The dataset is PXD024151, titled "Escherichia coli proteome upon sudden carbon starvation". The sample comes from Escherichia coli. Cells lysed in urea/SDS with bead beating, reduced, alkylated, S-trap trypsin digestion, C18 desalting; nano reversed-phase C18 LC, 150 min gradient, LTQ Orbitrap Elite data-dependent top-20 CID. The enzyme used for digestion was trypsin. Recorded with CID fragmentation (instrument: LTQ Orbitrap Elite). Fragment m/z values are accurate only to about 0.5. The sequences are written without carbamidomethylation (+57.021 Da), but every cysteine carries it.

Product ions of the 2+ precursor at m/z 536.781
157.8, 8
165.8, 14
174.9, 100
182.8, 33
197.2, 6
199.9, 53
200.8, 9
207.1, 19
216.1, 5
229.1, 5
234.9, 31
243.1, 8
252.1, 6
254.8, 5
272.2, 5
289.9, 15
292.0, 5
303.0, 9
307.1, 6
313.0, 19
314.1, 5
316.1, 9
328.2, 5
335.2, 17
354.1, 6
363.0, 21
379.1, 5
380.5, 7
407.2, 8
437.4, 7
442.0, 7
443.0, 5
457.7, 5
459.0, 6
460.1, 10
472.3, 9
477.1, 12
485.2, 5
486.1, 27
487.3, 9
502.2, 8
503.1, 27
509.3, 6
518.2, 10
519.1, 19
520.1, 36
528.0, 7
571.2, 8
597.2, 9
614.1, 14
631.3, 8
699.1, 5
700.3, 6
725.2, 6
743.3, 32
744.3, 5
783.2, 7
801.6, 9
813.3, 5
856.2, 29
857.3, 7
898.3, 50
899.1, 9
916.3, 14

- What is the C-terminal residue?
  Arginine, symbol R.

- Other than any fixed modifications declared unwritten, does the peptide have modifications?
  Nope.

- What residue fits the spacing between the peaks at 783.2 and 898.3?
  The distance between the peaks is 115.1, which fits the residue mass of aspartate (D), 115.0.

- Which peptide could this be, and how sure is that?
  AQLEQGRDR, probability 99%

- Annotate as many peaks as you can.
  174.9 (y1), 199.9 (b2), 898.3 (b8), 182.8 (b2-17), 856.2 (y7-17), 486.1 (y4-17), 503.1 (y4), 313.0 (b3), 289.9 (y2), 614.1 (y5-17), 899.1 (b8 iso1), 316.1 (y5^2), 631.3 (y5), 442.0 (b4), 857.3 (y7-17 iso1), 783.2 (b7), 380.5 (y6^2), 252.1 (y4^2)

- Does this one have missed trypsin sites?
  Missed cleavages: 1; C-terminal to R7.

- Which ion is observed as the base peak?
  The m/z 174.9 peak is y1, meaning the last residue (R), charge 1+.